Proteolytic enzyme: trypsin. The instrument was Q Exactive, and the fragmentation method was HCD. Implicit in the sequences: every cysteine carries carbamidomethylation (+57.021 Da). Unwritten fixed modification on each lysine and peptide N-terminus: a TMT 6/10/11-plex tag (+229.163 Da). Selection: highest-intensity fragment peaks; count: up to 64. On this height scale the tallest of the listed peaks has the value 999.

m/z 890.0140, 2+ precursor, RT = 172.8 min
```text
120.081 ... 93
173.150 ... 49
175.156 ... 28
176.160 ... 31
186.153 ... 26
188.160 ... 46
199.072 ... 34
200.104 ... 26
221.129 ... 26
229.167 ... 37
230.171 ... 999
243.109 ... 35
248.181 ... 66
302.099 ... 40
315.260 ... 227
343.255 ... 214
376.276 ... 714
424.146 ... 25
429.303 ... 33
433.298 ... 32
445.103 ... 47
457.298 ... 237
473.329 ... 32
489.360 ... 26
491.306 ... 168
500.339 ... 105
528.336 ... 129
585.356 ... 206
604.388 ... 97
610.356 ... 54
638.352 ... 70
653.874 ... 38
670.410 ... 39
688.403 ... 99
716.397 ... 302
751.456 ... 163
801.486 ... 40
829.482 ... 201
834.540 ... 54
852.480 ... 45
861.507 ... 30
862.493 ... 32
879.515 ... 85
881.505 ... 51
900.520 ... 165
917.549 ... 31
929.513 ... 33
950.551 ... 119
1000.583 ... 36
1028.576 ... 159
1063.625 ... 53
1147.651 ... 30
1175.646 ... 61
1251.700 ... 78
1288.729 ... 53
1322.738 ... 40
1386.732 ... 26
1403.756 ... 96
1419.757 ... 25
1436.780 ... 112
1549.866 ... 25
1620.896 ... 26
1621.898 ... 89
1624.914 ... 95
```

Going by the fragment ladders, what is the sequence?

For precursor m/z 890.0140 and charge 2+: neutral mass 1778.013 Da.

y series | from C-terminus | start H2O + H+ (19.018):
y1 376.276: +357.258 = K(+229.16)
y2 491.306: +115.030 = D
y3 604.388: +113.082 = L/I
y4 751.456: +147.068 = F
y5 879.515: +128.059 = Q
y6 950.551: +71.036 = A
y(n) 1251.700: +301.149 = residues left unassigned
y(n) 1322.738: +71.038 = A
y(n) 1436.780: +114.042 = N
From: last y ion; to: whole peptide (MH+); difference: 342.24 = L/I with the terminal +229.16

b-ion series, N-terminus onward, starting at 1.007 (a proton):
b1 343.255: +342.248 = L/I with the terminal +229.16
b2 457.298: +114.043 = N
b3 528.336: +71.038 = A
b4 585.356: +57.020 = G
b5 716.397: +131.041 = M
b6 829.482: +113.085 = L/I
b7 900.520: +71.038 = A
b8 1028.576: +128.056 = Q
b9 1175.646: +147.070 = F
b10 1288.729: +113.083 = L/I
b11 1403.756: +115.027 = D
Beyond the last b ion, up to the whole peptide (MH+, less water): 357.25 = K(+229.16)

Sequence matched: INAGMLAQFIDK (theoretical mass 1778.017 Da). The mass differences alone cannot distinguish L from I.

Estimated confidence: almost certain, 99%
Fragment matches: tag ion = 230.171; y_1 = 376.276; b_5 = 716.397; b_2 = 457.298; a_1 = 315.260; b_1 = 343.255; b_4 = 585.356; b_6 = 829.482; y_2 = 491.306; b_7 = 900.520; y_4 = 751.456; b_8 = 1028.576; b_3 = 528.336; y_6 = 950.551; y_11 = 1436.780; a_3 = 500.339; a_5 = 688.403; y_3 = 604.388; b_11 = 1403.756; immonium F = 120.081; y_5 = 879.515; y_9 = 1251.700; b_9 = 1175.646; b_10 = 1288.729; prec-NH3^2 = 881.505; a_6 = 801.486; y_10 = 1322.738; a_8 = 1000.583; internal NAG = 243.109; a_2 = 429.303; y_5-NH3 = 862.493; a_9 = 1147.651; y_5-H2O = 861.507; internal AQ = 200.104; b_11-NH3 = 1386.732; y_11-NH3 = 1419.757